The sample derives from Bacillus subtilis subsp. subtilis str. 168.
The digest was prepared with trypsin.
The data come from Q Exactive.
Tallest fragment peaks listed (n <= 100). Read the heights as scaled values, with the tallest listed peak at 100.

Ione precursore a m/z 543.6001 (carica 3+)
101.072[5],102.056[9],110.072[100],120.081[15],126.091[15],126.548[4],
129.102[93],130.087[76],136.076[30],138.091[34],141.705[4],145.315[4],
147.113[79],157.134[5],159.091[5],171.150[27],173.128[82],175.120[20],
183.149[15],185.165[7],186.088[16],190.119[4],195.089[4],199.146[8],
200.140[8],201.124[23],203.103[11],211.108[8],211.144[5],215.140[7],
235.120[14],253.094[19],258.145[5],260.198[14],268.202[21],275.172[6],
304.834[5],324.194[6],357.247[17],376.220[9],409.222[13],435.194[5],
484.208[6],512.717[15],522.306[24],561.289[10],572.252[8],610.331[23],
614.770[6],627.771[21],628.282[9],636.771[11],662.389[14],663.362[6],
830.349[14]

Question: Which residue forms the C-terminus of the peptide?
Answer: K, that is, lysine.

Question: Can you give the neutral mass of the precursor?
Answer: Neutral mass: 1627.778 Da; formula: (m/z − 1.00728) × 3.

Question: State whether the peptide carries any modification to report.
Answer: None.

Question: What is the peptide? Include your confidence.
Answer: YRDYMTHGFTPIK (99%)

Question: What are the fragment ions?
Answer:
110.072 → immonium H
120.081 → immonium F
129.102 → y1-H2O
130.087 → y1-NH3
136.076 → immonium Y
147.113 → y1
183.149 → internal-PI-CO
195.089 → internal-HG
211.144 → internal-PI
260.198 → y2
357.247 → y3
435.194 → b3
484.208 → b7++
512.717 → b8++
627.771 → b10-H2O++
636.771 → b10++
662.389 → y6
830.349 → b6

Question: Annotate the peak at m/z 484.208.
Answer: At m/z 484.208: b7++, corresponding to the first 7 residues (YRDYMTH), charge 2+.

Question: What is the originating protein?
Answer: Bifunctional ligase/repressor BirA (birA, P0CI75), residues 258 to 270.

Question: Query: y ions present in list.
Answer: y1, y2, y3 and y6.

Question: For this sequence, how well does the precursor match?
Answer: The expected m/z is 543.6012, making the error -2.0 ppm.